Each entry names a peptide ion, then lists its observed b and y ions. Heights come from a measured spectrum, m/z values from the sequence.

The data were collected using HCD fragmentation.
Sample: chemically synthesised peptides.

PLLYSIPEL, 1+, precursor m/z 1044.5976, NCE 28
324.228 | 999 = b3
574.324 | 932 = b5
487.292 | 786 = b4
358.197 | 559 = y3
211.144 | 453 = b2
687.408 | 440 = b6
471.281 | 146 = y4
784.460 | 40 = b7
913.503 | 40 = b8

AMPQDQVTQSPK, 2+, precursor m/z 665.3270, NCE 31
564.288 | 999 = y10^2
902.458 | 220 = y8
1127.569 | 160 = y10
560.304 | 100 = y5
244.166 | 70 = y2
1030.516 | 70 = y9
331.198 | 60 = y3
787.431 | 50 = y7
659.372 | 40 = y6
203.085 | 30 = b2
459.256 | 20 = y4
515.762 | 20 = y9^2
629.808 | 20 = y11^2

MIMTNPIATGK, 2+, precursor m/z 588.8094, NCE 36
586.356 | 999 = y6
245.132 | 709 = b2
376.219 | 569 = y4
932.487 | 519 = y9
801.446 | 390 = y8
305.182 | 350 = y3
700.399 | 220 = y7
204.134 | 190 = y2
147.113 | 130 = y1
489.303 | 80 = y5
376.172 | 50 = b3
293.682 | 40 = y6^2
1045.571 | 40 = y10

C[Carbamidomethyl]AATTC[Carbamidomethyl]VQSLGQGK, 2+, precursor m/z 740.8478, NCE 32
303.112 | 999 = b3
232.075 | 859 = b2
1077.536 | 529 = y10
1178.583 | 519 = y11
589.330 | 509 = y6
389.214 | 490 = y4
976.488 | 430 = y9
1249.620 | 410 = y12
717.389 | 350 = y7
204.134 | 290 = y2
816.457 | 280 = y8
502.298 | 230 = y5
147.113 | 210 = y1
332.193 | 110 = y3
404.160 | 110 = b4

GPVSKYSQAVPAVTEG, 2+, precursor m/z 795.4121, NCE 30
1017.536 | 999 = b10
573.288 | 809 = y6
306.130 | 290 = y3
918.468 | 170 = b9
1284.695 | 130 = b13
205.082 | 100 = y2
1185.626 | 100 = b12
632.340 | 80 = b6
593.317 | 70 = b12^2
847.431 | 70 = b8
155.081 | 60 = b2
341.182 | 60 = b4
469.277 | 60 = b5
509.272 | 60 = b10^2
672.356 | 60 = y7
254.150 | 50 = b3
476.235 | 50 = y5
557.798 | 50 = b11^2
405.198 | 40 = y4

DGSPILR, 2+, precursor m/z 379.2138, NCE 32
498.340 | 999 = y4
249.674 | 500 = y4^2
401.287 | 420 = y3
173.056 | 320 = b2
288.203 | 300 = y2
175.119 | 240 = y1
585.372 | 90 = y5
260.088 | 50 = b3
642.393 | 30 = y6

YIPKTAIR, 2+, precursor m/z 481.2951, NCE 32
343.221 | 999 = y6^2
685.436 | 849 = y6
460.288 | 330 = y4
588.383 | 120 = y5
277.155 | 70 = b2
175.119 | 50 = y1
294.695 | 40 = y5^2
359.240 | 30 = y3
399.763 | 30 = y7^2

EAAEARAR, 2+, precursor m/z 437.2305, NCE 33
175.119 | 999 = y1
372.709 | 739 = y7^2
237.151 | 609 = y4^2
201.087 | 470 = b2
673.374 | 240 = y6
246.156 | 210 = y2
337.191 | 190 = y6^2
628.305 | 150 = b6
272.124 | 130 = b3
473.294 | 120 = y4
602.337 | 100 = y5
699.342 | 90 = b7